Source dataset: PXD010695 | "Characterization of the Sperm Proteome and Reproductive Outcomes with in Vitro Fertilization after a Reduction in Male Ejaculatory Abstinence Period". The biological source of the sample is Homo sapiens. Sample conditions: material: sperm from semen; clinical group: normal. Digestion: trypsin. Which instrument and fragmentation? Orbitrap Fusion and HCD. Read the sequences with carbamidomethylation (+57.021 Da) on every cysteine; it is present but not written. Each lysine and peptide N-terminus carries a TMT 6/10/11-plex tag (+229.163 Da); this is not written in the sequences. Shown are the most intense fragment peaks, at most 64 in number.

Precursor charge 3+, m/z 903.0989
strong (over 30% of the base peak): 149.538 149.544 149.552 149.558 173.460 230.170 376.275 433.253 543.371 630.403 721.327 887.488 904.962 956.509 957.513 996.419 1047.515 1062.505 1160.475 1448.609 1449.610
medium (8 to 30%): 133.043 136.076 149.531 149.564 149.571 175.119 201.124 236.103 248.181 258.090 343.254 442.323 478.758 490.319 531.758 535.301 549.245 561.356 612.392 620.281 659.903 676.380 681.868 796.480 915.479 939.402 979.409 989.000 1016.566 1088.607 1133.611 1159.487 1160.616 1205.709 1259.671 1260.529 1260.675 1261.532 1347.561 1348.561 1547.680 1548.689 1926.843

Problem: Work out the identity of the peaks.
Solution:
175.119 → y1 +R
549.245 → y4 +NME
620.281 → y5 +A
721.327 → y6 +T
939.402 → y7 +W(+31.99)
996.419 → y8 +G
1159.487 → y9 +Y
1260.529 → y10 +T
1347.561 → y11 +S
1448.609 → y12 +T
1547.680 → y13 +V
343.254 → b1 +L
442.323 → b2 +V
543.371 → b3 +T
630.403 → b4 +S
887.488 → b6 +PC
1047.515 → b7 +C
1259.671 → b9 +IV
612.392 → b4-H2O
133.043 → imm C(cam)
136.076 → imm Y
230.170 → cleaved tag
1260.675 → b9 isotope
1261.532 → y10 isotope
1348.561 → y11 isotope
1449.610 → y12 isotope
1548.689 → y13 isotope

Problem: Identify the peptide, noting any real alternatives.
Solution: LVTSPCCIVTSTYGW(+31.99)TANMER (0.90)

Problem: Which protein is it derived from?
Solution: Heat shock protein HSP 90-alpha (HSP90AA1, P07900), residues 592 to 612.

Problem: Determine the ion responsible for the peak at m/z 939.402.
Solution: m/z 939.402 corresponds to y7, i.e. the last 7 residues (WTANMER), charge 1+.

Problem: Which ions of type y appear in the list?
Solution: y1, y4, y5, y6, y7, y8, y9, y10, y11, y12 and y13.